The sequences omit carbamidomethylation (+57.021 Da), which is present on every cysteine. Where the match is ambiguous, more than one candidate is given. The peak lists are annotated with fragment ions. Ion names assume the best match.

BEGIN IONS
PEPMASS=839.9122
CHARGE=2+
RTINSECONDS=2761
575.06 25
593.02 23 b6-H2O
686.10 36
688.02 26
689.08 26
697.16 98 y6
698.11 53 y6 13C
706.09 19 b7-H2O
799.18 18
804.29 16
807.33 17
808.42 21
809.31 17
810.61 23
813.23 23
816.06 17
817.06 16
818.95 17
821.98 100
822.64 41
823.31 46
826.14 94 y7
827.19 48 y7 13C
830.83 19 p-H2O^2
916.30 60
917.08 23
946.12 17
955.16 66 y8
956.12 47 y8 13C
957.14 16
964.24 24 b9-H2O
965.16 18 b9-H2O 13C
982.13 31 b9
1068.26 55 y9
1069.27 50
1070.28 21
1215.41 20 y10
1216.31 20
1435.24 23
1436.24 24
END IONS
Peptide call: SSSTTFLEEPVQEPK
Probability: 90%
Other contenders: none in contention
PTMs: none
Molecular formula: C73H115N17O28
Calculated mass: 1677.8097 Da
Precursor error: +0.1 ppm
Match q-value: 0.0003
Observed mass: 1677.810 Da

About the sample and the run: Digestion: trypsin. The spectra were recorded with CID fragmentation. Fragment tolerance: 0.5 m/z.